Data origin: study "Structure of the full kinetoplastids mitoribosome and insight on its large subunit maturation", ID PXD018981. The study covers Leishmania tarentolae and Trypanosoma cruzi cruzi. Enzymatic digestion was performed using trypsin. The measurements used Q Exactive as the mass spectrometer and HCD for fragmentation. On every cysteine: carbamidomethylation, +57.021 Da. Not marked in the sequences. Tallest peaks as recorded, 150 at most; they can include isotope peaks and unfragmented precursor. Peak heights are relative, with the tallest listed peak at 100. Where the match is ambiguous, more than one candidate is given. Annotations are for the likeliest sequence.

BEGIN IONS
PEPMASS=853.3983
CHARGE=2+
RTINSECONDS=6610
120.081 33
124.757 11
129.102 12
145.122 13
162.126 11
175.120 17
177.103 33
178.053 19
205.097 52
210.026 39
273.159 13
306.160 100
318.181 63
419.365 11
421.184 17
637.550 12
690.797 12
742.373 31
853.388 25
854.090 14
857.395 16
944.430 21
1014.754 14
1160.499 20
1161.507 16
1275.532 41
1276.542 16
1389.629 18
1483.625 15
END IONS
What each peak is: 306.160 y2 | 318.181 b3 | 205.097 b2 | 1275.532 y11 | 120.081 Imm-F | 177.103 a2 | 742.373 y6 | 944.430 y8 | 1160.499 y10 | 175.120 y1 | 421.184 y3 | 1161.507 y10 M+1 | 1276.542 y11 M+1 | 857.395 y7
ID: GFLLDSESDHALDMR
Posterior probability: 99%
Backbone bonds with an ion: 10 of 14; Measured neutral mass: 1704.782 Da